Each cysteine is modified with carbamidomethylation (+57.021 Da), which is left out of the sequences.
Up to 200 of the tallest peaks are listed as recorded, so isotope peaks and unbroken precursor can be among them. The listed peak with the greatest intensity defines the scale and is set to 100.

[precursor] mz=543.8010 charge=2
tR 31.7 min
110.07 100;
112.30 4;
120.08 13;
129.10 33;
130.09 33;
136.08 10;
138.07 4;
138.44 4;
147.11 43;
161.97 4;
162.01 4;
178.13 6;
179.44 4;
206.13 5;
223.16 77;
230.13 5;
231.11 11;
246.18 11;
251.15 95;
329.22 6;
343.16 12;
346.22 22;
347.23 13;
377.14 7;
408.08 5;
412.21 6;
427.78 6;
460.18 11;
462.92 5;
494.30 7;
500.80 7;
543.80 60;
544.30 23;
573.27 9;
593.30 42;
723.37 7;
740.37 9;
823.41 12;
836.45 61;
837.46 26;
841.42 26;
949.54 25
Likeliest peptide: HLINDFTVK, almost certain, 99%
Modified residues: none | Formula: C50H79N13O14 | Monoisotopic mass: 1085.5869 Da | Share of listed intensity explained: 87% | Cleavages seen: 7 of 8 | Source protein: C-terminal-binding protein 1 (CTBP1, Q13363) | Organism: Homo sapiens | Precursor neutral mass: 1085.587 Da | Residues the ladder does not order: N4-D5
Assigned peaks:
| m/z | ion |
|---|---|
| 110.07 | H immonium |
| 120.08 | F immonium |
| 129.10 | y1-H2O |
| 130.09 | y1-NH3 |
| 147.11 | y1 |
| 223.16 | a2 |
| 246.18 | y2 |
| 251.15 | b2 |
| 329.22 | y3-H2O |
| 343.16 | IND internal |
| 346.22 | b3-H2O |
| 377.14 | NDF internal |
| 412.21 | b7-H2O++ |
| 494.30 | y4 |
| 543.80 | precursor++ |
| 544.30 | precursor++ M+1 |
| 593.30 | b5 |
| 723.37 | y6 |
| 740.37 | b6 |
| 823.41 | b7-H2O |
| 836.45 | y7 |
| 837.46 | y7 M+1 |
| 841.42 | b7 |
| 949.54 | y8 |

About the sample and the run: Sample: Homo sapiens. Frag. method: HCD.